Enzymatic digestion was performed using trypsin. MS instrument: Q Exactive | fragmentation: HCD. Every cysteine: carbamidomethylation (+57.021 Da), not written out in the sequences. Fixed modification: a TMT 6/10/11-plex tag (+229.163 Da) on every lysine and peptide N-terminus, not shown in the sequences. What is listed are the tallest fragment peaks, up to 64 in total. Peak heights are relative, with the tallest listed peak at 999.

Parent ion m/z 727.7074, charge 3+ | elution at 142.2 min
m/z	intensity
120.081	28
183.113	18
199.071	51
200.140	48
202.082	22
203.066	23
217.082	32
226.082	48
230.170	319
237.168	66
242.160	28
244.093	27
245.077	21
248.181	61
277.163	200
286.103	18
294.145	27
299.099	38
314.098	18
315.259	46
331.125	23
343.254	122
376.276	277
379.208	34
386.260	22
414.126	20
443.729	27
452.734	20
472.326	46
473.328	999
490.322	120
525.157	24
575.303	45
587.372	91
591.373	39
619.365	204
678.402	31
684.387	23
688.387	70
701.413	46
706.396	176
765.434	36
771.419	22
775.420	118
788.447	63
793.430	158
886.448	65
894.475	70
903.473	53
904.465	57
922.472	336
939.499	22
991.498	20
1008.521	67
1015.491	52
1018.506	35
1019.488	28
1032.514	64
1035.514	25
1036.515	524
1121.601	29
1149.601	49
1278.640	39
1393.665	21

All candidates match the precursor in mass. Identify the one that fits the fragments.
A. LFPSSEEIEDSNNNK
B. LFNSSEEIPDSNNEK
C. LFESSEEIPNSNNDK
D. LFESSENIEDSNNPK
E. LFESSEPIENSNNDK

D, that is, LFESSENIEDSNNPK. The b and y ions that match come to 4 for A, 7 for B, 7 for C, 18 for D and 7 for E.

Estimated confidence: 99%
Interpreted peaks: 120.081 (immonium F); 199.071 (int(ES-H2O)); 202.082 (int(SN)); 203.066 (int(DS)); 217.082 (int(ES)); 226.082 (int(EN-H2O)); 230.170 (tag ion); 237.168 (y2^2); 244.093 (int(EN)); 245.077 (int(ED)); 315.259 (a1); 331.125 (int(SEN)); 343.254 (b1); 376.276 (y1); 443.729 (y6-NH3^2); 473.328 (y2); 490.322 (b2); 587.372 (y3); 591.373 (a3); 619.365 (b3); 678.402 (a4); 684.387 (y4-NH3); 688.387 (b4-H2O); 701.413 (y4); 706.396 (b4); 765.434 (a5); 771.419 (y5-NH3); 775.420 (b5-H2O); 788.447 (y5); 793.430 (b5); 886.448 (y6-NH3); 894.475 (a6); 903.473 (y6); 904.465 (b6-H2O); 922.472 (b6); 1008.521 (a7); 1015.491 (y7-NH3); 1018.506 (b7-H2O); 1019.488 (b7-NH3); 1032.514 (y7); 1036.515 (b7); 1121.601 (a8); 1149.601 (b8); 1278.640 (b9); 1393.665 (b10)